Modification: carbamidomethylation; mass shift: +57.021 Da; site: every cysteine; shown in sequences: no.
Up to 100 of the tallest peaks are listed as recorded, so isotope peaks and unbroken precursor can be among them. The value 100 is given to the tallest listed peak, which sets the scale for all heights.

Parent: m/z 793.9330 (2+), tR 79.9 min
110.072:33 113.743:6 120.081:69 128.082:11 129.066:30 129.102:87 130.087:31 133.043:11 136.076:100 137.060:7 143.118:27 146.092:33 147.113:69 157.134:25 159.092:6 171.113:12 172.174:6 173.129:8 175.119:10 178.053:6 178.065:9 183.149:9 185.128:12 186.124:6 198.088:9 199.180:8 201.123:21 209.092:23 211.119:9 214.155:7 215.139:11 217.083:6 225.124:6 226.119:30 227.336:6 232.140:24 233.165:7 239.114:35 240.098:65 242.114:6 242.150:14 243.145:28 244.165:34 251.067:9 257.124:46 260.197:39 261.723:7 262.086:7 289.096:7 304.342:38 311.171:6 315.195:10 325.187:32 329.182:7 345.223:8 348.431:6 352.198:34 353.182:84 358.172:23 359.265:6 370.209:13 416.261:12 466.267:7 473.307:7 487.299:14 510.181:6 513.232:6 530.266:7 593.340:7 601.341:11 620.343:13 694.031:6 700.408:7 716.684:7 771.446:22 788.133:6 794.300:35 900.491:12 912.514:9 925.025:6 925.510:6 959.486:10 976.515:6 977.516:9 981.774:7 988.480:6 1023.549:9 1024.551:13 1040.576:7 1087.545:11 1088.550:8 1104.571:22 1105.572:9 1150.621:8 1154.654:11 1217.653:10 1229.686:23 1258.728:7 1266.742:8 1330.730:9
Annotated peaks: 129.102 y_1-H2O, 353.182 b_3-NH3, 147.113 y_1, 240.098 b_2-NH3, 257.124 b_2, 260.197 y_2, 239.114 b_2-H2O, 352.198 b_3-H2O, 130.087 y_1-NH3, 1104.571 y_9, 620.343 y_5, 370.209 b_3, 1087.545 y_9-NH3, 1217.653 y_10, 959.486 y_8-NH3, 1330.730 y_11, 1105.572 y_9 iso1, 912.514 y_8-CH4SO, 1266.742 y_11-CH4SO, 1088.550 y_9-NH3 iso1, 593.340 b_5-H2O, 1040.576 y_9-CH4SO, 473.307 y_4, 466.267 b_4-NH3, 976.515 y_8, 359.265 y_3
Top hit: QQLLQQDLM(ox)NVLK
Probability correct: 0.99
Calculated monoisotopic mass: 1585.8498 Da
Cleavages seen: 9 of 12
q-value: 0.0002
Stretches of unproven order: Q6-L8

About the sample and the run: Protease for the digest: trypsin. Instrument used: Q Exactive.